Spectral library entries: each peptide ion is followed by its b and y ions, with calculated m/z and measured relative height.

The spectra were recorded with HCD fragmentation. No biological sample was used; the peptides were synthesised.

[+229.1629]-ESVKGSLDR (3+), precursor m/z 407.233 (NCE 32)
175.119 67 y1
290.146 4 y2
338.193 6 y6++
359.213 16 b1
365.718 4 b5++
403.230 9 y3
446.245 80 b2
490.262 17 y4
523.290 3 b8++
545.313 33 b3
547.283 100 y5
675.378 11 y6

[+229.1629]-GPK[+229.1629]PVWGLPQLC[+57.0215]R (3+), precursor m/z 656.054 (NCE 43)
175.119 57 y1
287.192 34 b1
335.150 12 y2
337.176 6 y5++
371.255 50 b3++
384.244 4 b2
419.781 11 b4++
448.234 10 y3
469.315 46 b5++
562.355 23 b6++
576.292 8 y4
590.866 100 b7++
647.408 36 b8++
673.345 56 y5
741.502 10 b3
759.964 5 b10++
786.429 8 y6
840.484 6 y12++
843.451 30 y7
896.521 2 b12++
937.624 4 b5
1029.530 21 y8
1128.598 5 y9
1180.724 4 b7
1225.651 34 y10

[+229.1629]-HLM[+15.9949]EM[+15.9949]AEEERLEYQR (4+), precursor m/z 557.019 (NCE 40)
175.119 23 y1
184.118 9 b1++
240.660 15 b2++
303.178 4 y2
314.178 20 b3++
367.229 100 b1
378.699 11 b4++
432.738 12 y6++
452.217 4 b5++
466.241 17 y3
480.313 39 b2
497.259 27 y7++
544.264 1 b11+++
561.781 16 y8++
595.283 11 y4
626.302 16 y9++
627.349 5 b3
661.820 40 y10++
708.367 14 y5
735.338 2 y11++
756.391 3 b4
759.350 11 b10++
799.859 1 y12++
1232.549 1 b8

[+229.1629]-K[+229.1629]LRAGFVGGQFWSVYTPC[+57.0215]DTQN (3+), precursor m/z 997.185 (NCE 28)
133.061 3 y1
261.119 13 y2
362.167 7 y3
477.194 3 y4
566.374 2 b6++
587.428 2 b1
615.908 5 b7++
637.225 3 y5
644.419 1 b8++
672.929 1 b9++
700.512 1 b2
734.277 100 y6
736.959 12 b10++
810.493 20 b11++
835.325 25 y7
903.533 26 b12++
947.049 35 b13++
996.583 47 b14++
1078.115 47 b15++
1097.457 2 y9
1128.638 92 b16++
1230.809 1 b7
1257.180 3 b18++
1314.693 7 b19++
1365.217 2 b20++